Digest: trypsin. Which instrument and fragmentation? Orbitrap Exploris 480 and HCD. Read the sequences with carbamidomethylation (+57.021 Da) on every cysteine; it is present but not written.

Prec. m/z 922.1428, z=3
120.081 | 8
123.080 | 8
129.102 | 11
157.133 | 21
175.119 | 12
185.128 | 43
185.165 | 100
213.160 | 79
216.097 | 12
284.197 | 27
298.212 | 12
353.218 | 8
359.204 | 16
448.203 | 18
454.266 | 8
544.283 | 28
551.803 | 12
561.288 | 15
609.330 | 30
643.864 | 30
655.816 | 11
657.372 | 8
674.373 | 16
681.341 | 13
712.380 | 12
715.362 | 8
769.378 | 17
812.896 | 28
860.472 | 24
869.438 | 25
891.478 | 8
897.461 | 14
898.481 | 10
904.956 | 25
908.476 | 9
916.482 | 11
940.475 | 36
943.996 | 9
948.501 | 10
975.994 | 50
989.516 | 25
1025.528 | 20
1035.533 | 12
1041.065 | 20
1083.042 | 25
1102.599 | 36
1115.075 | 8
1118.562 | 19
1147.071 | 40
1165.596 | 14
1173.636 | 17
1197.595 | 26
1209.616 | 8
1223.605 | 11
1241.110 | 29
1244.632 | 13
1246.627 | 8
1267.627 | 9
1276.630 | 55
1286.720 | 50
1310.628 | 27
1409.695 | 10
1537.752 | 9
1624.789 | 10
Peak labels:
y1 +R 175.12
y3 +PS 359.20
y6 +GGA 544.28
y7 +H 681.34
y9 +PL 891.48
y10 +G 948.50
y11 +S 1035.53
y14 +GAM[+15.9949] 1310.63
y14(2+) 655.82
y15 +V 1409.70
y17 +GA 1537.75
y17(2+) 769.38
y18 +S 1624.79
y18(2+) 812.90
y19(2+) +L 869.44
y20(2+) +A 904.96
y21(2+) +A 940.48
y22(2+) +A 975.99
y23(2+) +V 1025.53
y24(2+) +D 1083.04
y25(2+) +A 1118.56
y26(2+) +G 1147.07
y27(2+) +T 1197.60
y28(2+) +S 1241.11
y29(2+) +A 1276.63
b2 +VI 213.16
b3 +A 284.20
b8 715.36
y14-CH4SO 1246.63
y21-CH4SO(2+) 908.48
y22-CH4SO(2+) 944.00
y26-CH4SO(2+) 1115.08
y27-CH4SO(2+) 1165.60
y29-CH4SO(2+) 1244.63
y29-H2O(2+) 1267.63
b4-H2O 353.22
b5-H2O 454.27
a2 185.17
int IA-CO 157.13
int IA 185.13
int SGA 216.10
Peptide: VIASTGADVAAALSGAVGAM[+15.9949]SGPLHGGAPSR (99%)
Mods: oxidation on M20; Molecular formula: C116H194N36O40S; Theoretical neutral mass: 2763.3974 Da; Precursor mass error: +3.3 ppm; Matched intensity: 70%; Bond coverage: 22 of 30; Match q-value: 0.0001